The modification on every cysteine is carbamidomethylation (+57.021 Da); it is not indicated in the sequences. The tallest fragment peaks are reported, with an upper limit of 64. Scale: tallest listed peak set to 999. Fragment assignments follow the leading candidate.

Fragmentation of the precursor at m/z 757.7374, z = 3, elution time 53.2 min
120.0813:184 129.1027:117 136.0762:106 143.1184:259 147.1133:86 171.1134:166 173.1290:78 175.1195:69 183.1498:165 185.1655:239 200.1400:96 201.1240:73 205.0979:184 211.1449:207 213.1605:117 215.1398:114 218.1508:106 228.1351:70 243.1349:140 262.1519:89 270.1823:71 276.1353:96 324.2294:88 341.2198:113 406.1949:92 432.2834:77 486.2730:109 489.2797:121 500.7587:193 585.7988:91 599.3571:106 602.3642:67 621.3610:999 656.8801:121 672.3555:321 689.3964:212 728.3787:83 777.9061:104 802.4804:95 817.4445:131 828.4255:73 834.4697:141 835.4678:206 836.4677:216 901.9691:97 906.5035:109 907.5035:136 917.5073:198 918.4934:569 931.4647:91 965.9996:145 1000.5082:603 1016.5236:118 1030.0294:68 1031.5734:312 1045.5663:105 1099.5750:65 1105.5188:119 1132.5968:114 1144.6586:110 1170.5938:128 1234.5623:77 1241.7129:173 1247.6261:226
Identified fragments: y1 175.1195; y4 489.2797; y9 1000.5082; y9++ 500.7587; y10 1099.5750; y14++ 728.3787; y17++ 901.9691; y19++ 965.9996; y20++ 1030.0294; b2 213.1605; b3 341.2198; a2 185.1655; internal LGV 270.1823; Imm-Y 136.0762
Best hit: VLQGAAYLGVEAVPIEGDEKGR
Estimated confidence: 0.90
Calculated monoisotopic mass: 2270.1907 Da
Precursor mass error: -0.1 ppm
Explained intensity: 21%
Bond coverage: 8 of 21
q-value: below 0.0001

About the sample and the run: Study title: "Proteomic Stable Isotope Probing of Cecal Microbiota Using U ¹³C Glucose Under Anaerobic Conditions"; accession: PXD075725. Experimental condition: organism: mouse cecal microbiota; treatment: 100% U-13C glucose labelling; medium: deoxygenated M9 medium with 0.3 g/L sodium thioglycolate; setting: anaerobic incubation. Digestion protease: trypsin. Acquired on Orbitrap Fusion Lumos with HCD.